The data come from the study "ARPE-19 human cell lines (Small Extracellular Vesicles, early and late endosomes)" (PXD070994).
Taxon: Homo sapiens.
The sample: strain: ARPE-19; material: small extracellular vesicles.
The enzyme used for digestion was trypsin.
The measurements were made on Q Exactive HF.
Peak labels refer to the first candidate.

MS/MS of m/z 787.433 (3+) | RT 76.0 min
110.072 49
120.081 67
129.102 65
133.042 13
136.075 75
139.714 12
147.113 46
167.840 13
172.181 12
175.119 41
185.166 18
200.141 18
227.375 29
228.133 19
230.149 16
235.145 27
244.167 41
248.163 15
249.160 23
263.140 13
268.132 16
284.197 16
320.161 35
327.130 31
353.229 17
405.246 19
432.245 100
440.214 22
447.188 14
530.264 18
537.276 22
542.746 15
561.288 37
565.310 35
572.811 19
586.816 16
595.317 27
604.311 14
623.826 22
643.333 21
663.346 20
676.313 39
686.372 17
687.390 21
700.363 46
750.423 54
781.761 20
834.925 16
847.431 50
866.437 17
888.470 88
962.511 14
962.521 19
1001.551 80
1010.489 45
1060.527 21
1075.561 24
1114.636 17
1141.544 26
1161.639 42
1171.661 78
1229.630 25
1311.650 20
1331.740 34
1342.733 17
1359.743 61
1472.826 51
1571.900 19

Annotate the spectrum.
147.113 (y_1 +K); 248.163 (y_2 +T); 432.245 (y_4 +PS); 561.288 (y_5 +E); 676.313 (y_6 +D); 888.470 (y_8 +VL); 1001.551 (y_9 +L); 1114.636 (y_10 +L); 1171.661 (y_11 +G); 353.229 (b_3 +VPR); 565.310 (b_5 +PD); 750.423 (b_7 +GK); 962.511 (b_9 +PD); 595.317 (b_11^2+ +NL); 623.826 (b_12^2+ +G); 1359.743 (b_13 +L); 1472.826 (b_14 +L); 1571.900 (b_15 +V); 129.102 (y_1-H2O); 230.149 (y_2-H2O); 604.311 (b_6-H2O); 530.264 (b_10-NH3^2+); 586.816 (b_11-NH3^2+); 1229.630 (b_12-NH3); 1342.733 (b_13-NH3); 1331.740 (a_13); 781.761 (parent-NH3^3+); 200.141 (internal NL-CO); 228.133 (internal NL); 284.197 (internal LGL); 327.130 (internal PDN); 440.214 (internal PDNL)

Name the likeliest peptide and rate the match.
{"VPRPDGKPDNLGLLVLDEPSTK": "very high, 99%"}

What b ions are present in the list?
b3, b5, b7, b9, b11, b12, b13, b14 and b15.

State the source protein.
Intraflagellar transport protein 46 homolog (IFT46, Q9NQC8), residues 119 to 140.